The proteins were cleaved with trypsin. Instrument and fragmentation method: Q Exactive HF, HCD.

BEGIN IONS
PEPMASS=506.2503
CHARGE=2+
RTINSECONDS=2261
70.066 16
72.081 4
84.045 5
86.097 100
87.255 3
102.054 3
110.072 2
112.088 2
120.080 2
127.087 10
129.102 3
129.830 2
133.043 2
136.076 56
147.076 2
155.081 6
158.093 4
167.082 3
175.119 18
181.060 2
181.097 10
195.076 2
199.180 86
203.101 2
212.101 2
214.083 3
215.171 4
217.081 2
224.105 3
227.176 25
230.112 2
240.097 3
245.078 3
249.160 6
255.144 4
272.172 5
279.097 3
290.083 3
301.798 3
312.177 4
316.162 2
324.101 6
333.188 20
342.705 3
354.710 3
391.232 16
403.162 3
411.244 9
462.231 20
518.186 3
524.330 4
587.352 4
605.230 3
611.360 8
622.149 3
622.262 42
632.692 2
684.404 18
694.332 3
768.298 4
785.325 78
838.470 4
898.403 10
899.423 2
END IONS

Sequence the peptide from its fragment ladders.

The precursor's neutral mass is 1010.486 Da, given m/z 506.2503 and charge 2+.

Here is the y series, read from the C-terminus and starting from water plus a proton (19.018):
y1 175.119: +156.101 = R
y3 333.188: +158.069 = perhaps A + S, or G + T (order unknown)
y4 462.231: +129.043 = E
y5 622.262: +160.031 = C(+57.02)
y6 785.325: +163.063 = Y
y7 898.403: +113.078 = L/I
From the last y ion to the whole peptide (MH+): 113.09 = L/I

From these steps alone: LLYC[Carbamidomethyl]E<158.069>R. Mass does not tell L from I, so L stands for either.

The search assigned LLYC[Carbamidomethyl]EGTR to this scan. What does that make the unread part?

GT weighs 158.069, for the gap of 158.069.
The peptide's calculated mass is 1010.486 Da.

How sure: 99%
Identified fragments: 86.097 is imm. L/I | 199.180 is a2 | 785.325 is y6 | 136.076 is imm. Y | 622.262 is y5 | 227.176 is b2 | 333.188 is y3 | 462.231 is y4 | 175.119 is y1 | 898.403 is y7 | 324.101 is internal-YC[Carbamidomethyl] | 84.045 is imm. E-18 | 158.093 is y1-17 | 768.298 is y6-17 | 102.054 is imm. E | 290.083 is internal-C[Carbamidomethyl]E | 605.230 is y5-17 | 316.162 is y3-17 | 112.088 is imm. R-17 | 133.043 is imm. C(cam)